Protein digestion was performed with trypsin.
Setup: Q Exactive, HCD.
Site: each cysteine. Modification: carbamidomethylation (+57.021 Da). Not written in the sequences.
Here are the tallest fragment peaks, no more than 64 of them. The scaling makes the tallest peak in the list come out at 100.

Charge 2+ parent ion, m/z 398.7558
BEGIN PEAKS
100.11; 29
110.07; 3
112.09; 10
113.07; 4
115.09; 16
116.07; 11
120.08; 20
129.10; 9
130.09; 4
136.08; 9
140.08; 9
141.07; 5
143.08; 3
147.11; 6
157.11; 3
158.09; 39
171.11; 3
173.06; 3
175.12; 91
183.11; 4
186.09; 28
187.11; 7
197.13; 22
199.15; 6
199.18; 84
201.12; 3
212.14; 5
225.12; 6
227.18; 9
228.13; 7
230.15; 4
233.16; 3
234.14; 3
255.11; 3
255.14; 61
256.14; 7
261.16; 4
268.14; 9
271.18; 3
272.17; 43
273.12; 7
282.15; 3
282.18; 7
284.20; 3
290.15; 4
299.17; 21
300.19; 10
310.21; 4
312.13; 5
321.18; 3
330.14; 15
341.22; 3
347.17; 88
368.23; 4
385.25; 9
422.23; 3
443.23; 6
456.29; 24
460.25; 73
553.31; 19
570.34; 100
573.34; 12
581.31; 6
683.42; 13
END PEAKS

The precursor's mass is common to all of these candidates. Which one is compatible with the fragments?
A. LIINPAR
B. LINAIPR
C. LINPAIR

Answer: B, LINAIPR.

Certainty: high
Annotation: 175.12: y1+, 272.17: y2+, 385.25: y3+, 456.29: y4+, 570.34: y5+, 683.42: y6+, 227.18: b2+, 341.22: b3+, 157.11: y1-H2O+, 158.09: y1-NH3+, 255.14: y2-NH3+, 368.23: y3-NH3+, 553.31: y5-NH3+, 199.18: a2+, 186.09: internal-NA, 228.13: internal-IN, 282.18: internal-AIP, 299.17: internal-INA, 112.09: Imm-R-NH3